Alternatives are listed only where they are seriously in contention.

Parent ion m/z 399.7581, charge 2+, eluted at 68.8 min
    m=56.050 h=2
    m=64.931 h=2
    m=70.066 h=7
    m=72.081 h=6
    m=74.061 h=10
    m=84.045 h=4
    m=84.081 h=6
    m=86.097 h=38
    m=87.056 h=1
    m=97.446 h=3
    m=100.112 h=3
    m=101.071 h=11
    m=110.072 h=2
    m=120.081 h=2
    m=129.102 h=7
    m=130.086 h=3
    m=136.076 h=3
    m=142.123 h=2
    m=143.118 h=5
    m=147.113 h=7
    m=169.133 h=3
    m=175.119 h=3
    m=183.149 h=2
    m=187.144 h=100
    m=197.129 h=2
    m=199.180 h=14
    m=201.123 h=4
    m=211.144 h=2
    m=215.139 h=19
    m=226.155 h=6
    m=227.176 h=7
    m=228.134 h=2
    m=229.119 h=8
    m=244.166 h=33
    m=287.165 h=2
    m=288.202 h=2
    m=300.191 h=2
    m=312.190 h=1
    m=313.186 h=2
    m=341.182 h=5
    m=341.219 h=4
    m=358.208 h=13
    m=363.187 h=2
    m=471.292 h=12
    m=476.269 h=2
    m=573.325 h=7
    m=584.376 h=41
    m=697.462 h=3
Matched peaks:
147.113 → y1 +K
244.166 → y2 +P
358.208 → y3 +N
471.292 → y4 +L
584.376 → y5 +L
697.462 → y6 +L
215.139 → b2 +TL
129.102 → y1-H2O
130.086 → y1-NH3
226.155 → y2-H2O
341.182 → y3-NH3
197.129 → b2-H2O
74.061 → a1
187.144 → a2
199.180 → internal LL-CO
227.176 → internal LL
228.134 → internal LN
341.219 → internal LLN
70.066 → imm P
84.081 → imm K-NH3
86.097 → imm L/I
87.056 → imm N
ID: TLLLNPK [high, 98%]
Modifications: none | Formula: C37H67N9O10 | Backbone bonds with an ion: 6 of 6 | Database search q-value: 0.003 | Organism: Mus musculus | Measured neutral mass: 797.502 Da | Residues whose order the peaks leave open: none

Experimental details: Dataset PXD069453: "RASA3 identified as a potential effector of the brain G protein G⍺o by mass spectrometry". Sample organism: Mus musculus. Sample details: material: whole brain lysate immunoprecipitate; treatment: anti-Gαo IP, GTPγS; dose: 100 µM nucleotide; extract: gel plug in-gel tryptic digest. The digest was prepared with trypsin. Instrument: Q Exactive Plus, HCD.